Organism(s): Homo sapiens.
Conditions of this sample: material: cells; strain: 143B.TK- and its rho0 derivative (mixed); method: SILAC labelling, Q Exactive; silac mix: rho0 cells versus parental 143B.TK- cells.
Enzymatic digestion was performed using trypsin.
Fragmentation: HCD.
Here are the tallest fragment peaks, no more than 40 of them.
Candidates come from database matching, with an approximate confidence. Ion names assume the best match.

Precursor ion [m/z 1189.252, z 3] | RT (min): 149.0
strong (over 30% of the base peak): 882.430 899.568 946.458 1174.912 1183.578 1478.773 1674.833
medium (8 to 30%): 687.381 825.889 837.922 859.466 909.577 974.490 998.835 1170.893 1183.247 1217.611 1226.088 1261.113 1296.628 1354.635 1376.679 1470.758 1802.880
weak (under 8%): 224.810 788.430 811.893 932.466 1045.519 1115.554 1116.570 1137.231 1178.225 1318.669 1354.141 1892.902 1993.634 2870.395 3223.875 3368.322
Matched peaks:
- 1183.578: precursor-NH3³⁺
- 946.458: b19²⁺
- 1674.833: y18
- 882.430: b17²⁺
- 825.889: b16²⁺
- 837.922: y18²⁺
- 859.466: y9
- 1802.880: y20
- 687.381: y7
- 1217.611: y13
- 974.490: y10
- 1183.247: precursor-H2O³⁺
- 1354.635: b28²⁺ 13C
- 1296.628: b27²⁺
- 1261.113: b26²⁺
- 1354.141: b28²⁺
- 1116.570: y12
- 1045.519: y11
- 1318.669: y14
- 788.430: y8
Sequence: (+43.01)-NVLSDSRPAMAPGSSHLGAPASTTTAADATPSGSLAR
Confidence: 0.90
Mods: carbamylation on the N-terminus | Calculated mass: 3564.7227 Da | Share of listed intensity explained: 59% | Bonds covered: 11 of 36